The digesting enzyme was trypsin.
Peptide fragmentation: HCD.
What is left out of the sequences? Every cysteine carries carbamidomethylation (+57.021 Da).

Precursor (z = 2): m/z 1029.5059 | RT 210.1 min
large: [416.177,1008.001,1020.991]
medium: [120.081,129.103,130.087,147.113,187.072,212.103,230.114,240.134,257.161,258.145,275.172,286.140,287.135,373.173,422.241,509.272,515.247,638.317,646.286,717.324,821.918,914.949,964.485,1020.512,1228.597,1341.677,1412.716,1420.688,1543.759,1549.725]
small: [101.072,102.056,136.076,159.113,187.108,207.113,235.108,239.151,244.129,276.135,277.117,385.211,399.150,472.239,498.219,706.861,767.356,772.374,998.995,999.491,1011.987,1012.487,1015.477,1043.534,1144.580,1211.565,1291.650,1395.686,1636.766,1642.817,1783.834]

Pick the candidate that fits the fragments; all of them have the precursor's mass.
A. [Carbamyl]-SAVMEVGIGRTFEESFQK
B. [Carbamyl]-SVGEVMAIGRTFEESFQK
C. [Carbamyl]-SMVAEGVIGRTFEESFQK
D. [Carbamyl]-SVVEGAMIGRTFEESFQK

Answer: B

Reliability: confident
Fragment ions:
101.072 → imm. Q
102.056 → imm. E
120.081 → imm. F
129.103 → y1-H2O
130.087 → y1-NH3
147.113 → y1
187.072 → int(GE)
207.113 → int(SF-CO)
212.103 → b2-H2O
230.114 → b2
235.108 → int(SF)
257.161 → y2-H2O
258.145 → y2-NH3
275.172 → y2
276.135 → int(FQ)
277.117 → int(FE)
286.140 → int(VGE)
287.135 → b3
385.211 → int(VGEV)
416.177 → b4
422.241 → y3
509.272 → y4
515.247 → b5
638.317 → y5
646.286 → b6
706.861 → y12(2+)
717.324 → b7
767.356 → y6
821.918 → y14(2+)
914.949 → y16(2+)
964.485 → y17(2+)
1015.477 → y8
1020.991 → parent-NH3(2+)
1043.534 → b10
1144.580 → b11
1211.565 → y10-NH3
1228.597 → y10
1291.650 → b12
1341.677 → y11
1395.686 → y12-NH3
1412.716 → y12
1420.688 → b13
1543.759 → y13
1549.725 → b14
1636.766 → b15
1642.817 → y14
1783.834 → b16